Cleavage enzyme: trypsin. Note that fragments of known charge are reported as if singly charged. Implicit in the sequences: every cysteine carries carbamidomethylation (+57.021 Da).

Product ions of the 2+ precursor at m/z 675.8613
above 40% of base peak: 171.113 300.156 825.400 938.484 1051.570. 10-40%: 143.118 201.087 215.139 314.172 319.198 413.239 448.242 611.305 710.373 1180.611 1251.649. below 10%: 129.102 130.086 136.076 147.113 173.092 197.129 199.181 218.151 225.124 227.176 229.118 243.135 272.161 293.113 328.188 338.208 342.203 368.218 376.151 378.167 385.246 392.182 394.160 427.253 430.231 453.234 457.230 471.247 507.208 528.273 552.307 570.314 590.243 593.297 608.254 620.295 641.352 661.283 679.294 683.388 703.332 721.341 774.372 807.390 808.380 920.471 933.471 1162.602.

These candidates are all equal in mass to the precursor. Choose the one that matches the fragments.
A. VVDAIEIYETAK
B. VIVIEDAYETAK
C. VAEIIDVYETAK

It's C: VAEIIDVYETAK. Matching the b and y ions to the spectrum gives 7 for A, 6 for B and 15 for C.

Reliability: almost certain, 99%
What each peak is: 129.102 (y1-H2O); 130.086 (y1-NH3); 136.076 (immonium Y); 143.118 (a2); 147.113 (y1); 171.113 (b2); 173.092 (internal-TA); 199.181 (internal-II-CO); 201.087 (internal-AE); 215.139 (internal-EI-CO); 218.151 (y2); 225.124 (internal-EI-H2O); 227.176 (internal-II); 229.118 (internal-ID); 243.135 (internal-EI); 272.161 (a3); 293.113 (internal-YE); 300.156 (b3); 314.172 (internal-AEI); 319.198 (y3); 328.188 (internal-IDV); 342.203 (internal-IID); 376.151 (internal-YET-H2O); 378.167 (internal-DVY); 385.246 (a4); 392.182 (internal-VYE); 394.160 (internal-YET); 413.239 (b4); 427.253 (internal-AEII); 430.231 (y4-H2O); 448.242 (y4); 471.247 (internal-EIID); 507.208 (internal-DVYE); 593.297 (y5-H2O); 611.305 (y5); 641.352 (b6); 710.373 (y6); 807.390 (y7-H2O); 808.380 (y7-NH3); 825.400 (y7); 920.471 (y8-H2O); 938.484 (y8); 1051.570 (y9); 1162.602 (y10-H2O); 1180.611 (y10); 1251.649 (y11)